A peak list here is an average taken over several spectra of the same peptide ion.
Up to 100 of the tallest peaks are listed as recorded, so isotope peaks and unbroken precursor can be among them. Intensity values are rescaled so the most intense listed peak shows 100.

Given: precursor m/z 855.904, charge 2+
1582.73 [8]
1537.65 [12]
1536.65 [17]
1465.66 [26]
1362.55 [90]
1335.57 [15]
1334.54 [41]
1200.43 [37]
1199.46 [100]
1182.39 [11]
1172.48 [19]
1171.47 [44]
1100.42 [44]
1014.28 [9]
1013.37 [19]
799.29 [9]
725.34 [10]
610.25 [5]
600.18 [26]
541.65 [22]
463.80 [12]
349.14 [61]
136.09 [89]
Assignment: SPSEPTREESVYMAK
Assignment confidence: 90%
Modified residues: none; Intensity explained: 88%; Order not shown by the fragments: S1-E9, M13-K15
Annotation:
* 349.14 = y3
* 1013.37 = b9
* 1100.42 = b10
* 1199.46 = b11
* 600.18 = b11^2
* 1362.55 = b12
* 541.65 = b10-H2O^2
* 1182.39 = b11-NH3
* 1171.47 = a11
* 1334.54 = a12
* 1465.66 = a13
* 1536.65 = a14
* 136.09 = immonium Y
* 1014.28 = b9 iso1
* 1200.43 = b11 iso1

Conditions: This one is from Zea mays. Peptide fragmentation: HCD. Low-resolution MS/MS; allow 0.5 m/z on fragment masses.